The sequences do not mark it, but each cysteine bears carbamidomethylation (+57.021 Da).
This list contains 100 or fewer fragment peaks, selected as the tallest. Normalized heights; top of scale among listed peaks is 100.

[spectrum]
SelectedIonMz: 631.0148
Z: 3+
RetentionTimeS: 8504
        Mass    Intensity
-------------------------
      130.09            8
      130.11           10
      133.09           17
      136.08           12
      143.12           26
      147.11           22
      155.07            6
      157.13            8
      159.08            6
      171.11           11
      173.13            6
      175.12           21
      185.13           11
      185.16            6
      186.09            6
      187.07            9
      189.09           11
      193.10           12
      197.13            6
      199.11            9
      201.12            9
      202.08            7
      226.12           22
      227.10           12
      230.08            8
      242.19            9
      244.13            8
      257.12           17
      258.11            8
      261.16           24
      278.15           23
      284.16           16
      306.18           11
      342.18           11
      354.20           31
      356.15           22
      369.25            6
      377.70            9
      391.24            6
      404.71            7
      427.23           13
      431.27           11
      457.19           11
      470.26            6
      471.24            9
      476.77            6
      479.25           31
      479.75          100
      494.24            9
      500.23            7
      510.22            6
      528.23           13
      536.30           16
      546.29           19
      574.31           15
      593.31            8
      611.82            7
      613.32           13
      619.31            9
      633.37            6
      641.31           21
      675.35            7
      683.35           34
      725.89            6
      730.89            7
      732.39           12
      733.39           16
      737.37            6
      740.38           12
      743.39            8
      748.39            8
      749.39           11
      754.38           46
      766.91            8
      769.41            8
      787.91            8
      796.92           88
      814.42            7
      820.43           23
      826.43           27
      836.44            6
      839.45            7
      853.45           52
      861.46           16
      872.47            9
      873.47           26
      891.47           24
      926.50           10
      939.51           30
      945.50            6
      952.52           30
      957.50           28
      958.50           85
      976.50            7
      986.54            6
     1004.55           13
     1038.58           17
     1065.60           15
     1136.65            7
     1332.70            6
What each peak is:
ion	m/z
y1 +K	147.11
y2 +N	261.16
y4 +AV	431.27
y5 +D	546.29
y6 +H	683.35
y6 2+	342.18
y7 +A	754.38
y7 2+	377.70
y8 +V	853.45
y8 2+	427.23
y9 +V	952.52
y9 2+	476.77
y10 +L	1065.60
y11 +A	1136.65
y14 2+ +EET	748.39
y15 2+ +P	796.92
y16 3+ +K	574.31
b2 +GL	171.11
b8	826.43
b9 +L	939.51
b9 2+	470.26
b10 +V	1038.58
b14 2+	730.89
y1-NH3	130.09
y2-NH3	244.13
y13-NH3 2+	675.35
y15-H2O 2+	787.91
b8-H2O 2+	404.71
a2	143.12
internal-PEE	356.15
internal-PEET	457.19
internal-PEETA	528.23
internal-PEETAL	641.31
Top candidate: GLKPEETALVVAHDAVNK (99%)
Modified residues: none
Molecular formula: C83H139N23O27
Theoretical neutral mass: 1890.0211 Da
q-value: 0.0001
Measured neutral mass: 1890.023 Da
Order not fixed by the main ion series: G1-L2, E5-T7, A15-V16

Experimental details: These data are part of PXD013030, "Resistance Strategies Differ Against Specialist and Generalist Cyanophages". Sample conditions: organism: Synechococcus; treatment: cyanophage infection. The sample was digested using trypsin. Setup: Q Exactive, HCD.